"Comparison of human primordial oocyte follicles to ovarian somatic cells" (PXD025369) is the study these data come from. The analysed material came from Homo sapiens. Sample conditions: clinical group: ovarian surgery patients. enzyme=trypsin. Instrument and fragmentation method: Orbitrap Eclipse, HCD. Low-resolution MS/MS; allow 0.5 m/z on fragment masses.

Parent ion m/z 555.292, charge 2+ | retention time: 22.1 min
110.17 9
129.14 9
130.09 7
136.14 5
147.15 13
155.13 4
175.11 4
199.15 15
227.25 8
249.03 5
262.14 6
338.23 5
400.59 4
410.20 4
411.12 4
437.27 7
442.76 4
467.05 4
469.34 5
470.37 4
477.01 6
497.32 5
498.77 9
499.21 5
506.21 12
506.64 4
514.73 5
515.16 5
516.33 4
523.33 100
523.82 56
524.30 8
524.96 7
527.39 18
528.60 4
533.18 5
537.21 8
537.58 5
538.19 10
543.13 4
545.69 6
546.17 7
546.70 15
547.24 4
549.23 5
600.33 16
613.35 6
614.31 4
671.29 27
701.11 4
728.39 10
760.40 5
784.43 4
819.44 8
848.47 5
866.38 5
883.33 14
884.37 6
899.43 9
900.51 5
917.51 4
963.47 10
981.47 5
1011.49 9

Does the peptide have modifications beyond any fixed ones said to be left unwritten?
Yes. On the peptide: oxidation on M7.

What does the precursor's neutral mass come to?
It comes to 1108.569 Da, via (m/z − 1.00728) × 2.

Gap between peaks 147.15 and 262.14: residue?
The peaks are 114.99 apart, matching aspartate (D) with residue mass 115.03.

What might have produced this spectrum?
{"LLNRFGM(ox)DK": "high"}

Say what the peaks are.
- 129.14: y1-18
- 147.15: y1
- 199.15: a2
- 227.25: b2
- 262.14: y2
- 469.34: a4
- 497.32: b4
- 498.77: y8^2+
- 613.35: y5
- 848.47: b7
- 866.38: y7-17
- 883.33: y7
- 884.37: y7 M+1
- 963.47: b8

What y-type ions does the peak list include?
y1, y2, y5, y7 and y8.

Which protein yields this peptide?
Large ribosomal subunit protein uL18 (RPL5, P46777), residues 109 to 117.